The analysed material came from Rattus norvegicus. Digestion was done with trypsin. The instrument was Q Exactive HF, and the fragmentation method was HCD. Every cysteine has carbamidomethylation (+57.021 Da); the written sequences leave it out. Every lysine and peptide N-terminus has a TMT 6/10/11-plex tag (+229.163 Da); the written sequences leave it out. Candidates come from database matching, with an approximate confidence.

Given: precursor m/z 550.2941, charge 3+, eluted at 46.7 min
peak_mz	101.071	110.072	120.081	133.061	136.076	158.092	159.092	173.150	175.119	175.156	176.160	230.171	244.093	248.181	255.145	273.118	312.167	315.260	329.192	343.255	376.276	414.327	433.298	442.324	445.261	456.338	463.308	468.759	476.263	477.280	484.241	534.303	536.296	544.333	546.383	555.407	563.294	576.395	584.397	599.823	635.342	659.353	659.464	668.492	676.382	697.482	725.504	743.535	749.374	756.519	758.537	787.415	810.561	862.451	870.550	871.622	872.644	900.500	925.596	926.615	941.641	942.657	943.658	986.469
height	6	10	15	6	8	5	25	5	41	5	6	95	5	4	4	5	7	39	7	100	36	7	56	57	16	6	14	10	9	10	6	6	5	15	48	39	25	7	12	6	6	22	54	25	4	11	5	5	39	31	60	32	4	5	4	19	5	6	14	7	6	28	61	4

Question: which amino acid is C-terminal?
Arginine [R].

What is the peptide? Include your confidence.
* NTVDQIWSFGPR (firm)

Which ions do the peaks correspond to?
{"imm Q": 101.071, "imm F": 120.081, "y1-NH3": 158.092, "imm W": 159.092, "y1": 175.119, "cleaved tag": 230.171, "y2-NH3": 255.145, "y3-NH3": 312.167, "y3": 329.192, "b2": 445.261, "y4": 476.263, "b3": 544.333, "y5": 563.294, "b4": 659.353, "y6": 749.374, "b5": 787.415, "y7": 862.451, "b6": 900.500}

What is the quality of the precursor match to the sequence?
The theoretical m/z is 550.2930, which gives an error of +2.0 ppm.

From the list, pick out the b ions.
b2, b3, b4, b5 and b6.

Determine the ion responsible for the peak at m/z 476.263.
The peak at m/z 476.263 is assigned to y4, which represents the last 4 residues (FGPR), charge 1+.